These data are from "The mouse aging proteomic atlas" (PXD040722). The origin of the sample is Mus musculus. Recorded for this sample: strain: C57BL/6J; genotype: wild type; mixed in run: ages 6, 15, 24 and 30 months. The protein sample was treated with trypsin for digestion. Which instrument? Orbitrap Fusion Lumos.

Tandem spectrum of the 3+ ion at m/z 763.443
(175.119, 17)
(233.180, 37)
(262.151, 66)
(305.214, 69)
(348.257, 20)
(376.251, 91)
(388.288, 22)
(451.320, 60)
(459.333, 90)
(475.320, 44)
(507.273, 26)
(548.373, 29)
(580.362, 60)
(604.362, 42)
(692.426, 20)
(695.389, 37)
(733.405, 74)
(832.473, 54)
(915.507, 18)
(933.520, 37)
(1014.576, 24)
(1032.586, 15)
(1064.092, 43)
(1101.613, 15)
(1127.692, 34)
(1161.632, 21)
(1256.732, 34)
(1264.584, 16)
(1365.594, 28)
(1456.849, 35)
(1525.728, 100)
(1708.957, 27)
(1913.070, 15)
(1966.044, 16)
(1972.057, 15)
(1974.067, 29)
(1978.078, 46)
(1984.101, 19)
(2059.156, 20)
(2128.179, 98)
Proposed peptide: (tmtpro)-AVEEVTVEK(tmtpro)N(deam)EK(tmtpro)
Est. probability: 0.99
Lower-ranked matches: n/a
Modified residues: a TMTpro tag on the N-terminus, a TMTpro tag on K9, deamidation on N10 and a TMTpro tag on K12 | Chemical formula: C82[13C]21H173N17[15N]6O33 | Monoisotopic mass: 2287.3093 Da | Explained intensity: 52% | Bond coverage: 11 of 11 | Protein's organism: Mus musculus | Order not shown by the fragments: none
Peak labels:
(175.119, 17) (?)
(233.180, 37) (?)
(262.151, 66) (?)
(305.214, 69) (whole tag)
(348.257, 20) (a1)
(376.251, 91) (b1)
(388.288, 22) (?)
(451.320, 60) (y1)
(459.333, 90) (?)
(475.320, 44) (b2)
(507.273, 26) (?)
(548.373, 29) (?)
(580.362, 60) (y2)
(604.362, 42) (b3)
(692.426, 20) (?)
(695.389, 37) (y3)
(733.405, 74) (b4)
(832.473, 54) (b5)
(915.507, 18) (b6-18)
(933.520, 37) (b6)
(1014.576, 24) (b7-18)
(1032.586, 15) (b7)
(1064.092, 43) (?)
(1101.613, 15) (?)
(1127.692, 34) (y4)
(1161.632, 21) (b8)
(1256.732, 34) (y5)
(1264.584, 16) (?)
(1365.594, 28) (?)
(1456.849, 35) (y7)
(1525.728, 100) (?)
(1708.957, 27) (b10)
(1913.070, 15) (y11)
(1966.044, 16) (?)
(1972.057, 15) (?)
(1974.067, 29) (?)
(1978.078, 46) (?)
(1984.101, 19) (?)
(2059.156, 20) (?)
(2128.179, 98) (?)